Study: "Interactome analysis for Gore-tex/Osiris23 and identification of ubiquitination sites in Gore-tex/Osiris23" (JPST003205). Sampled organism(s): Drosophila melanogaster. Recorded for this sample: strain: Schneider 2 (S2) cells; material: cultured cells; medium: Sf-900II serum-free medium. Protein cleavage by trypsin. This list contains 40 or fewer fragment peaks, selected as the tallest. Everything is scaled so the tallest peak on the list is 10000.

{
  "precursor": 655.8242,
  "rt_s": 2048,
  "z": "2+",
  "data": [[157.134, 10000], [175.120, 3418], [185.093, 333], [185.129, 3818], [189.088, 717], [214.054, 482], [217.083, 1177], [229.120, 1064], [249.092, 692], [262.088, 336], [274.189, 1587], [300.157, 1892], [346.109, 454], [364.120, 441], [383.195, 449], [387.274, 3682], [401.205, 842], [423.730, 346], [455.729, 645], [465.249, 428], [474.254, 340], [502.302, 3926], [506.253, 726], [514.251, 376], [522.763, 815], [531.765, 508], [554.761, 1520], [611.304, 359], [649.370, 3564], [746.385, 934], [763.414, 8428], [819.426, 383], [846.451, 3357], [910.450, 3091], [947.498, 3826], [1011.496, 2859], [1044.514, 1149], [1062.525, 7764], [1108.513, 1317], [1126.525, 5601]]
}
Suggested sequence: ALDTM[Oxidation]NFDLVR
Estimated probability: 0.99
Modified residues: oxidation on M5; Elemental formula: C56H91N15O19S; Precursor error: +0.2 ppm; Intensity explained: 95%; Bonds covered: 9 of 10; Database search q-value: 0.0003; Source protein: Polyadenylate-binding protein (pAbp, P21187); Protein positions: 59-69; Precursor neutral mass: 1309.634 Da; Order not fixed by the main ion series: A1-L2
What each peak is: a2 157.134; y1 175.120; b2 185.129; int. DT-CO 189.088; int. DT 217.083; int. LD 229.120; int. TM[Oxidation] 249.092; int. M[Oxidation]N 262.088; y2 274.189; b3 300.157; int. DTM[Oxidation]-H2O 346.109; int. DTM[Oxidation] 364.120; b4-H2O 383.195; y3 387.274; b4 401.205; y7-CH4SO++ 423.730; y7++ 455.729; y8-CH4SO++ 474.254; y4 502.302; y8++ 506.253; y9-H2O++ 554.761; y10-H2O++ 611.304; y5 649.370; y6-NH3 746.385; y6 763.414; y7-CH4SO 846.451; y7 910.450; y8-CH4SO 947.498; y8 1011.496; y9-CH4SO 1062.525; y9-H2O 1108.513; y9 1126.525